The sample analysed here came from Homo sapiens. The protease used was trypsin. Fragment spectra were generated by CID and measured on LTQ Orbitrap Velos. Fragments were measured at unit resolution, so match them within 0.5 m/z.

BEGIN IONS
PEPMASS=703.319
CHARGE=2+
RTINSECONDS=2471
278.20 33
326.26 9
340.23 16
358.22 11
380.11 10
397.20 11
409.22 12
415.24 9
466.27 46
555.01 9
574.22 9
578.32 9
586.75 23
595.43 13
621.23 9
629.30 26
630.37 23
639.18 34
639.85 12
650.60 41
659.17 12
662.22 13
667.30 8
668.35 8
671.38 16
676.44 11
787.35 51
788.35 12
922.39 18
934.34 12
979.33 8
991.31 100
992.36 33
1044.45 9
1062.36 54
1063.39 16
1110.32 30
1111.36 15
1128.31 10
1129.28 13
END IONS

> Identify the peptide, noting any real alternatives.
GASQAGM[Oxidation]TGYGMPR[Label:13C(6)] (secure)

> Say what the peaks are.
991.31 y9; 1062.36 y10; 787.35 y7; 466.27 y4; 639.18 y12++; 278.20 y2; 992.36 y9 isotope; 1110.32 b12-H2O; 629.30 y5; 922.39 b10-H2O; 1063.39 y10 isotope; 409.22 y3; 788.35 y7 isotope; 934.34 y8; 397.20 b5-H2O; 1128.31 b12; 415.24 b5; 326.26 b4-H2O; 1044.45 y10-H2O; 979.33 b11-H2O

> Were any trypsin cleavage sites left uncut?
There are none.

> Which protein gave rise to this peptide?
Transgelin-2 (TAGLN2, P37802), residues 183 to 196; number of other genes with the same peptide: 1.